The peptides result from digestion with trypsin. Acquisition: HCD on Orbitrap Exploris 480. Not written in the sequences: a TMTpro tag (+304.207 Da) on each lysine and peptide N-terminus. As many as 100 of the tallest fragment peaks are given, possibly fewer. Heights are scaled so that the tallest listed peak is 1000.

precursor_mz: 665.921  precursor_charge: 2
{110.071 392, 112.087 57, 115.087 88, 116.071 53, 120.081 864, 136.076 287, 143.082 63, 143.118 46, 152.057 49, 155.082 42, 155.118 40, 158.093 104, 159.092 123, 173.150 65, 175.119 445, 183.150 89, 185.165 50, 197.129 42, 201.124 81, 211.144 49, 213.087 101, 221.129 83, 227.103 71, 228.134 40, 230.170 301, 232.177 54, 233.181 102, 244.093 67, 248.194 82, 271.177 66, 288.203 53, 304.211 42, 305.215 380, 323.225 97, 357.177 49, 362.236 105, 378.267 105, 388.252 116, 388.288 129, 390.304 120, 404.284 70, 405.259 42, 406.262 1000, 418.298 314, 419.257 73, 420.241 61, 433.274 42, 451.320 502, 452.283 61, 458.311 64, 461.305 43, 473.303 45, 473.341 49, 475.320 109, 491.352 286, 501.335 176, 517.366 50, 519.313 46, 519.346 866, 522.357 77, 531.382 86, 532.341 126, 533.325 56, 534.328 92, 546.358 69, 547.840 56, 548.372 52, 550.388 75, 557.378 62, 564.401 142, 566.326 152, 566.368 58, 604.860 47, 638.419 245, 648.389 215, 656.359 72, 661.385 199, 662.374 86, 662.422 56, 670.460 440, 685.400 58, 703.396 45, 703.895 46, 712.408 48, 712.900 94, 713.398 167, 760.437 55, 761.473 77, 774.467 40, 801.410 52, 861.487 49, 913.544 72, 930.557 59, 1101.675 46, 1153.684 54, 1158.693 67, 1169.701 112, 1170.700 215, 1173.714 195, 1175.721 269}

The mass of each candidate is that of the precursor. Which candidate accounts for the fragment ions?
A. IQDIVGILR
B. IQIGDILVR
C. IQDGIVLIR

(A)

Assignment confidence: 0.99
Ions assigned:
* 175.119 = y1
* 288.203 = y2
* 458.311 = y4
* 557.378 = y5
* 670.460 = y6
* 913.544 = y8
* 418.298 = b1
* 546.358 = b2
* 661.385 = b3
* 774.467 = b4
* 930.557 = b6
* 158.093 = y1-NH3
* 271.177 = y2-NH3
* 390.304 = a1
* 112.087 = immonium R-NH3
* 305.215 = cleaved tag